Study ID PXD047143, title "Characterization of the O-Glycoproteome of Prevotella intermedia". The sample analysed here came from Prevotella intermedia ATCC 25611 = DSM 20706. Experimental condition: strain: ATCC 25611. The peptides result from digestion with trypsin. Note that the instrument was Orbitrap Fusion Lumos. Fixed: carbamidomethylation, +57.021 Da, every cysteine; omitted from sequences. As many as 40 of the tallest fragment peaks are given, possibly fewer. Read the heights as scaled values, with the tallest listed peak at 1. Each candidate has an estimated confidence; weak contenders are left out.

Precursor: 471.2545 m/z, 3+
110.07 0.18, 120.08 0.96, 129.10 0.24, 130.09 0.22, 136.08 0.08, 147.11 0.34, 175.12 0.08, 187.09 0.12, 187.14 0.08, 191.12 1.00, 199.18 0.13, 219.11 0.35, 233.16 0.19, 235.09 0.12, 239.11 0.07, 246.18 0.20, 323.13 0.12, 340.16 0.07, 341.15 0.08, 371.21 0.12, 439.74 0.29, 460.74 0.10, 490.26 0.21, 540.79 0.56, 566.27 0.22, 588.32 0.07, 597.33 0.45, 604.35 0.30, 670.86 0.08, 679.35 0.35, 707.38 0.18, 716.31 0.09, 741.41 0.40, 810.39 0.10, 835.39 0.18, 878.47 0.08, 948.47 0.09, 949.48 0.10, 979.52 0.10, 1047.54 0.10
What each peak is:
147.11 y1 +K
246.18 y2 +V
604.35 y6
741.41 y7 +H
371.21 y7^2+
878.47 y8 +H
439.74 y8^2+
979.52 y9 +T
490.26 y9^2+
540.79 y10^2+ +T
597.33 y11^2+ +I
670.86 y12^2+ +F
219.11 b2 +AF
129.10 y1-H2O
130.09 y1-NH3
588.32 y11-H2O^2+
191.12 a2
239.11 internal TH
340.16 internal TTH
110.07 imm(H)
120.08 imm(F)
Interpretation: AFITTHHGMGLVK (prob. 0.99)
PTMs: none; Calculated monoisotopic mass: 1410.7442 Da; Explained intensity: 71%